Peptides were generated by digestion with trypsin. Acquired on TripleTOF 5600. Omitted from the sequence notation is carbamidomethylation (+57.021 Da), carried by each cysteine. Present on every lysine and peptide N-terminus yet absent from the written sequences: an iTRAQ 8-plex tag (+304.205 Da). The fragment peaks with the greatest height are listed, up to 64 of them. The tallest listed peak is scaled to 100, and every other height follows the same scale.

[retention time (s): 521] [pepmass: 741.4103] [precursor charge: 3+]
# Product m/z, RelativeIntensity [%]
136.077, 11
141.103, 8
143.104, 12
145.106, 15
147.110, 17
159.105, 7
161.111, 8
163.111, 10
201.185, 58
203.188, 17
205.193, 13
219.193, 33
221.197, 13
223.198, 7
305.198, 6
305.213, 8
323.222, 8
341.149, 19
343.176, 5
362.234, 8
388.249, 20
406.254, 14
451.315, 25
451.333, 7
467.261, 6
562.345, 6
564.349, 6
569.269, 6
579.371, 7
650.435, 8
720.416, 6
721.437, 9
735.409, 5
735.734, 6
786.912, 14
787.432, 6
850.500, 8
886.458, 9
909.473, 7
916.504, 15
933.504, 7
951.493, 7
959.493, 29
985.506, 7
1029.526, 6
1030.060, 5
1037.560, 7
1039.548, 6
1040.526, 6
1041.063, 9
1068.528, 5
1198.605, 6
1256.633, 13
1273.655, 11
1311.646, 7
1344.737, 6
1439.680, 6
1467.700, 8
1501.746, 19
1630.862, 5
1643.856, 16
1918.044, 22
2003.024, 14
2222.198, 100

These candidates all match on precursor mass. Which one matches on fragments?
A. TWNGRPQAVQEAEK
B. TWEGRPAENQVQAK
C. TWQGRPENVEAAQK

Option: C; peptide: TWQGRPENVEAAQK. b and y ions matched in the spectrum: 4 for A, 5 for B and 13 for C.

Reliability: very strong, 99%
Peak annotations: 305.213: intact tag; 406.254: b1+; 451.315: y1+; 467.261: b5++; 562.345: y2-NH3+; 564.349: a2+; 579.371: y2+; 721.437: y4+; 735.409: precursor-H2O+++; 735.734: precursor-NH3+++; 786.912: b11++; 850.500: y5+; 886.458: b13++; 916.504: b5-NH3+; 933.504: b5+; 1256.633: b8-NH3+; 1273.655: b8+; 1501.746: b10+; 1630.862: y12+; 1643.856: b12+; 2222.198: precursor+